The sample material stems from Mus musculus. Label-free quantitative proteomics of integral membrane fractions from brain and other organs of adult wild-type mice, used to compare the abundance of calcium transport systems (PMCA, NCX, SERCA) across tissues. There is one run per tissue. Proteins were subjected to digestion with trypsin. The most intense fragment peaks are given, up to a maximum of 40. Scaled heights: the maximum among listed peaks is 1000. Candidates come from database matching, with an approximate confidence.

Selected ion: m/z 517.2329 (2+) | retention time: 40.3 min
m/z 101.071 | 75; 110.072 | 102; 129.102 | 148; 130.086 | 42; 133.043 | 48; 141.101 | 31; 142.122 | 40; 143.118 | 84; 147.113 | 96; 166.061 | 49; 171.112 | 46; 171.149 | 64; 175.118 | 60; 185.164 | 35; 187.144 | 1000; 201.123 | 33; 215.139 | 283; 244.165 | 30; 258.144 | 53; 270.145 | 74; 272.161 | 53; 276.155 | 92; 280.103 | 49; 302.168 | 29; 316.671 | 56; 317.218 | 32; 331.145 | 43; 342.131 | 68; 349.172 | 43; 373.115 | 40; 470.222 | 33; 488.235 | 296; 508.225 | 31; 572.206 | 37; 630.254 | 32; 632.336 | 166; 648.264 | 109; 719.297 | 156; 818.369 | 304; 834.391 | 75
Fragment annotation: 110.072 (imm(H)) | 129.102 (y1-H2O) | 130.086 (y1-NH3) | 147.113 (y1) | 166.061 (b1) | 280.103 (b2) | 349.172 (y3) | 508.225 (p-H2O^2+) | 572.206 (b4)
Best hit: [Formyl]-HNYEISDK (40%)
Neutral mass: 1032.451 Da